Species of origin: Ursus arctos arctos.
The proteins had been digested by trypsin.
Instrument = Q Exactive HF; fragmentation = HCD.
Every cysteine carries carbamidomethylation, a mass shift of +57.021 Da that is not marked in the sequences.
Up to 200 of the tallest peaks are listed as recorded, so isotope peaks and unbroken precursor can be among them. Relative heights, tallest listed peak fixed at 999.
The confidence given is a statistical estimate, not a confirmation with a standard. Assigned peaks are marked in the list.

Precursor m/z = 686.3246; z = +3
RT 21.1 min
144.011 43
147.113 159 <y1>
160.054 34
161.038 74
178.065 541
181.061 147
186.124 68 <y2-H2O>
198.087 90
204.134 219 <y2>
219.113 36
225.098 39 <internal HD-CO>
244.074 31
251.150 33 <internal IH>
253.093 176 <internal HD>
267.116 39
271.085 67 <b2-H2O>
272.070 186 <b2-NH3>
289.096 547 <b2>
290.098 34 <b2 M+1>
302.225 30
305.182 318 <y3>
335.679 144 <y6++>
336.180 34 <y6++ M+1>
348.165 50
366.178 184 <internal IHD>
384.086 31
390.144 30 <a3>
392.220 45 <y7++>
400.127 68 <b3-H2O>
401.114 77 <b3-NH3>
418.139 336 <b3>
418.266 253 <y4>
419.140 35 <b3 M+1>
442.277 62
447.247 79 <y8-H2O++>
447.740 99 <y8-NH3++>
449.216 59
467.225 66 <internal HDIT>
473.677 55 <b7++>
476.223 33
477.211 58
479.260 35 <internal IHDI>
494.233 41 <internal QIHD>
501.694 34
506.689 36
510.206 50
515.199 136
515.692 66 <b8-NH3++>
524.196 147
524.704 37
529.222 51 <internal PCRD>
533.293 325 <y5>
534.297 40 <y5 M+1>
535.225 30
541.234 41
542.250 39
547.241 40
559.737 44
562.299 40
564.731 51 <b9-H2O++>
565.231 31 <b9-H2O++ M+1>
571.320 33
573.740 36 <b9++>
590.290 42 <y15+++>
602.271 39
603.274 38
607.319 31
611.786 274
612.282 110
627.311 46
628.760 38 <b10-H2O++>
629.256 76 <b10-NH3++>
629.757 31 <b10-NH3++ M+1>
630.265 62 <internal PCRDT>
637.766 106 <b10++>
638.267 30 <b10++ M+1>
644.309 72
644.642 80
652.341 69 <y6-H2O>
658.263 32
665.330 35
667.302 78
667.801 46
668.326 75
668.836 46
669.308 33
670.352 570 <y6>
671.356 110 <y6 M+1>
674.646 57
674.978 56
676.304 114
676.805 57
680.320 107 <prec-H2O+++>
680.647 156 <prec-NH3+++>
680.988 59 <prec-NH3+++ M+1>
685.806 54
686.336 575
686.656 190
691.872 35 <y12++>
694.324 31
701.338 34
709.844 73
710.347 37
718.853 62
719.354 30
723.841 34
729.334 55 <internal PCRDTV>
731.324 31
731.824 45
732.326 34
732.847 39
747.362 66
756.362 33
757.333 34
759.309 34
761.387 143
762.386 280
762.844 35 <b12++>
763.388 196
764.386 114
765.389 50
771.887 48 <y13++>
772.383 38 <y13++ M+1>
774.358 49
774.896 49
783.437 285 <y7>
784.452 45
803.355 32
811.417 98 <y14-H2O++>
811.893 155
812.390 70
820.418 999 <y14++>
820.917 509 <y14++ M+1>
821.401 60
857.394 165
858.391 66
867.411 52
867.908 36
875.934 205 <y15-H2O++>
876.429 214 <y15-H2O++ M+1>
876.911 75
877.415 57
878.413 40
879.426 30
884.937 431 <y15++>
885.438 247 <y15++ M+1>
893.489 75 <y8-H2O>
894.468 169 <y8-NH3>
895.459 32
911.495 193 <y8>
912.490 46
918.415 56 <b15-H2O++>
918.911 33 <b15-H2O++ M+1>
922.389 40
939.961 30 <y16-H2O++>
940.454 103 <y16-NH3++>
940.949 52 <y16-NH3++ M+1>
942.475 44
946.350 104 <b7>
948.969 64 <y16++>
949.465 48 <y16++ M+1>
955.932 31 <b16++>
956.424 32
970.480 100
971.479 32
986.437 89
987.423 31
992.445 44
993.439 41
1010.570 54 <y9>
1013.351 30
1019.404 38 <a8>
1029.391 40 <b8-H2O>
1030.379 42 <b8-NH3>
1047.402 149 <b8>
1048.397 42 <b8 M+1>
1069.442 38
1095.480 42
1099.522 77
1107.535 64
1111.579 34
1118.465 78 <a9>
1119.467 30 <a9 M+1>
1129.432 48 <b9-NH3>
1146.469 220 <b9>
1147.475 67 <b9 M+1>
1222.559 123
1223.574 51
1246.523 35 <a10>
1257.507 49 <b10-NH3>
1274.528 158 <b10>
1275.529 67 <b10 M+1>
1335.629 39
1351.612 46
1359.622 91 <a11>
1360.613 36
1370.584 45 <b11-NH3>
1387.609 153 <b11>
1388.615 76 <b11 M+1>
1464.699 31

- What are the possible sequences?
  CQEPCRDTVQIHDITGK, 99%